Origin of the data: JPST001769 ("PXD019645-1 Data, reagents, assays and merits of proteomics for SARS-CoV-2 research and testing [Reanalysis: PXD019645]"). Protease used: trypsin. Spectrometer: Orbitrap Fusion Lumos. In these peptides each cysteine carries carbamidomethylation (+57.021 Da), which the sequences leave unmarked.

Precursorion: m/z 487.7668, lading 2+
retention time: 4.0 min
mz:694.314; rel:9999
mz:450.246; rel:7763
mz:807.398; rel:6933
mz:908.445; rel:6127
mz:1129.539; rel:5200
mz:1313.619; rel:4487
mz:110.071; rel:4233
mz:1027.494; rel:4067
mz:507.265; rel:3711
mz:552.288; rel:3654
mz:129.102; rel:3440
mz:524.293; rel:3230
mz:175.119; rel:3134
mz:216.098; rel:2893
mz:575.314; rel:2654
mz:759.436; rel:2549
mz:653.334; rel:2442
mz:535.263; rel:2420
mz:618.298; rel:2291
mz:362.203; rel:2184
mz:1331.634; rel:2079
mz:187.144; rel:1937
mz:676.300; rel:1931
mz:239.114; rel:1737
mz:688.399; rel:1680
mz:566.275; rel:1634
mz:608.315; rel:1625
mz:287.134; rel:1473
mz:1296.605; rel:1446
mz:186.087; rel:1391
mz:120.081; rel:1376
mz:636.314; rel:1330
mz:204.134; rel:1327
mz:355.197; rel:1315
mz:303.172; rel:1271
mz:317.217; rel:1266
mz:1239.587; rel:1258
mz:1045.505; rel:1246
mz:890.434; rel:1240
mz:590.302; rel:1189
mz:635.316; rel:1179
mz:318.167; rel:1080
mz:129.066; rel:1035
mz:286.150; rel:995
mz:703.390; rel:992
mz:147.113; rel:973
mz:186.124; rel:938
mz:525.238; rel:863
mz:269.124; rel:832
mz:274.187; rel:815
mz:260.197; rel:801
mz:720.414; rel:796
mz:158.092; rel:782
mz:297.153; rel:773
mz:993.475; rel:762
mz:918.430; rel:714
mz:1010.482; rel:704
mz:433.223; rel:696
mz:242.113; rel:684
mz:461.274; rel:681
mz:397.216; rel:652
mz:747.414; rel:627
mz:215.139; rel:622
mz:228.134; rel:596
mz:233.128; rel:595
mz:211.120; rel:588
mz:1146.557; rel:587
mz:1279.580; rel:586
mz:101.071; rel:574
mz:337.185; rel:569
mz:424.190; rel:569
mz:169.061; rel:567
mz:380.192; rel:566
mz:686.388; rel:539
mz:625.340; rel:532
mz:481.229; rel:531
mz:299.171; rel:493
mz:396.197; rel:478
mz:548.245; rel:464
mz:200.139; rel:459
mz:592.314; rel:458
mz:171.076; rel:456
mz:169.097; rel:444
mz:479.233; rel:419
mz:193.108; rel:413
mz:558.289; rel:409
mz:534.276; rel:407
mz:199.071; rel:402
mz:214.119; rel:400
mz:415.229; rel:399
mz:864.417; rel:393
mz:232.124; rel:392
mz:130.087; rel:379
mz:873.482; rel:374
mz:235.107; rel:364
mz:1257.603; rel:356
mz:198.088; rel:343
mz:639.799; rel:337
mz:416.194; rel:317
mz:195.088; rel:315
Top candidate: TNALNVSQK - 90%
Molecular formula: C40H71N13O15 | Precursor error: -0.2 ppm | Share of listed intensity explained: 15% | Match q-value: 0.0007 | Precursor neutral mass: 973.519 Da
Fragment assignments: [(101.071, "Imm-Q"), (129.102, "y1-H2O"), (130.087, "y1-NH3"), (147.113, "y1"), (198.088, "b2-H2O"), (199.071, "b2-NH3"), (216.098, "b2"), (269.124, "b3-H2O"), (287.134, "b3"), (362.203, "y3"), (461.274, "y4"), (558.289, "y5-NH3"), (575.314, "y5"), (688.399, "y6"), (759.436, "y7"), (873.482, "y8")]